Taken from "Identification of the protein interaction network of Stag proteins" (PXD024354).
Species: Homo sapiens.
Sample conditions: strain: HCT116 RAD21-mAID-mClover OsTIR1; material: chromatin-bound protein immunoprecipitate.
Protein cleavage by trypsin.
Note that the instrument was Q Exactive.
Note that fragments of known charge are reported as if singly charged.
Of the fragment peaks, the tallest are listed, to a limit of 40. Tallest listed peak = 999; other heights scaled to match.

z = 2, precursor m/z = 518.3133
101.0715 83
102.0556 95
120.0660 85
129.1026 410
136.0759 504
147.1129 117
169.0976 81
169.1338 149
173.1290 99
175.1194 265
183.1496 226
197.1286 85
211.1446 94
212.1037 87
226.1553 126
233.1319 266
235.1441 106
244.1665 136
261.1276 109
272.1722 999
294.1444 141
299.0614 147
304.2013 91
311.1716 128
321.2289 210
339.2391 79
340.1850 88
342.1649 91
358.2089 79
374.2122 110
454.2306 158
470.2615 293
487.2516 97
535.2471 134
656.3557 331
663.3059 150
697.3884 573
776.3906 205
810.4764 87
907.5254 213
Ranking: {"KPIPLENPK": "99%"}
PTMs: none
Error: -0.4 ppm
Matched intensity: 33%
Bonds covered: 7 of 8
Source protein: Nucleolar complex protein 3 homolog (NOC3L, Q8WTT2)
Position in protein: 60-68
Taxon: Homo sapiens
Neutral mass: 1034.612 Da
Order taken from the database: P4-L5
Explained peaks:
- 102.0556: imm(E)
- 129.1026: y1-H2O
- 147.1129: y1
- 226.1553: b2
- 244.1665: y2
- 321.2289: b3-H2O
- 339.2391: b3
- 340.1850: int. PLE
- 358.2089: y3
- 454.2306: int. PLEN
- 487.2516: y4
- 697.3884: y6
- 810.4764: y7
- 907.5254: y8